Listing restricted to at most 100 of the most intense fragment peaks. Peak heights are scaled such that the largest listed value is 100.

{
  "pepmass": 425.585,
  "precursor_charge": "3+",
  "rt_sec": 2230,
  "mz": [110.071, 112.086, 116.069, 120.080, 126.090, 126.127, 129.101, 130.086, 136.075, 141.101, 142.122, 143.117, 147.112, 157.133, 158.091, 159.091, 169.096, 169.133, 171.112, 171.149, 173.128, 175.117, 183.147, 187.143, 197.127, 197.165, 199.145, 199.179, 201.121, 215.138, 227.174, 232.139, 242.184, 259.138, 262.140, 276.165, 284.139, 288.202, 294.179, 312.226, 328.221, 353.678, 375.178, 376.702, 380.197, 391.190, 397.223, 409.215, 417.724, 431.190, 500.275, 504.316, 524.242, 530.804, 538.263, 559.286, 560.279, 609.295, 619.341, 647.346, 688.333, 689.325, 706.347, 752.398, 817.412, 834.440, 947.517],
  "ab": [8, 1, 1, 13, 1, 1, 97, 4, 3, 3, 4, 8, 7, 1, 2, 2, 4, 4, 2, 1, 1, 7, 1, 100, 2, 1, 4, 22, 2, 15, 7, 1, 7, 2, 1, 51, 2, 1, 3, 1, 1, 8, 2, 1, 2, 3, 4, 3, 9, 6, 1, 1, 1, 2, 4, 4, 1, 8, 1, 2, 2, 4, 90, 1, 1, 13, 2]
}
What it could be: {"TLLIKPAFDTR": 0.99}
Chemical formula: C59H99N15O16
Calculated monoisotopic mass: 1273.7394 Da
Matched intensity: 68%
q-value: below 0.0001
Residues whose order the peaks leave open: T1-L2
Marked peaks:
112.09 immonium R-NH3
120.08 immonium F
141.10 internal-PA-CO
158.09 y1-NH3
169.10 internal-PA
175.12 y1
187.14 a2
197.13 b2-H2O
199.18 internal-LL-CO
215.14 b2
227.17 internal-LL
242.18 internal-IK
259.14 y2-NH3
276.17 y2
328.22 b3
353.68 y6^2
391.19 y3
409.22 y7-NH3^2
417.72 y7^2
431.19 internal-PAFD
530.80 y9^2
538.26 y4
609.30 y5
688.33 y6-H2O
689.33 y6-NH3
706.35 y6
817.41 y7-NH3
834.44 y7
947.52 y8

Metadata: The peptides come from proteins digested with trypsin. Recorded with HCD fragmentation (instrument: Orbitrap Exploris 480).